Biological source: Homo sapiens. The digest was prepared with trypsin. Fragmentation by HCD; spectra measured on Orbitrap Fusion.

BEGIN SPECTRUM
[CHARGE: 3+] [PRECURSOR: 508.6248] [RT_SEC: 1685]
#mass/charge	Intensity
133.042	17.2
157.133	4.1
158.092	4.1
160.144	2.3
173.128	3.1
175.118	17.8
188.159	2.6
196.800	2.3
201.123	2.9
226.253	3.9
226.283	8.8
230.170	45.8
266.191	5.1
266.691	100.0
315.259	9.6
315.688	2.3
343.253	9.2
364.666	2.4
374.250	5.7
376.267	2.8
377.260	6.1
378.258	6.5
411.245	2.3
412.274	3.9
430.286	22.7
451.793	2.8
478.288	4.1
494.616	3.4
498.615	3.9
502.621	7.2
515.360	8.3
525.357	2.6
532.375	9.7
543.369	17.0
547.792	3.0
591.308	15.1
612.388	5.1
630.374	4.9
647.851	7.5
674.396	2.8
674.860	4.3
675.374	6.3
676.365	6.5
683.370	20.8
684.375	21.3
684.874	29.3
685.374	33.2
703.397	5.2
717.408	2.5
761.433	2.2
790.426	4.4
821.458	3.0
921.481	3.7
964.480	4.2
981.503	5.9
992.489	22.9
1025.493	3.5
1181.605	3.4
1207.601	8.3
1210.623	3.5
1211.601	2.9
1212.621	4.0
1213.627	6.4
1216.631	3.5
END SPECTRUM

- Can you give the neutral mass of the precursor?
  Taking the proton mass 1.00728 off the m/z and then multiplying by 3 gives 1522.853 Da.

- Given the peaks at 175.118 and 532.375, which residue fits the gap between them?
  Difference 357.257, in line with lysine (K) with a TMT 6/10/11-plex tag (residue mass 357.258).

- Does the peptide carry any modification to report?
  Yes, this peptide has a TMT 6/10/11-plex tag on the N-terminus, carbamidomethylation on C4 and a TMT 6/10/11-plex tag on K8.

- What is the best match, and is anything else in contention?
  #1 (tmt)-ISIC(cam)SSDK(tmt)R, almost certain

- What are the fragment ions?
  175.118 = y1 | 532.375 = y2 | 266.691 = y2^2+ | 821.458 = y5 | 981.503 = y6 | 547.792 = y7^2+ | 1181.605 = y8 | 591.308 = y8^2+ | 343.253 = b1 | 430.286 = b2 | 543.369 = b3 | 703.397 = b4 | 790.426 = b5 | 992.489 = b7 | 675.374 = b8^2+ | 158.092 = y1-NH3 | 630.374 = y3-NH3 | 315.688 = y3-NH3^2+ | 717.408 = y4-NH3 | 412.274 = b2-H2O | 525.357 = b3-H2O | 315.259 = a1 | 502.621 = parent-H2O^3+ | 173.128 = int SI-CO | 201.123 = int SI | 133.042 = immonium C(cam) | 230.170 = whole tag

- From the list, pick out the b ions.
  b1, b2, b3, b4, b5, b7 and b8.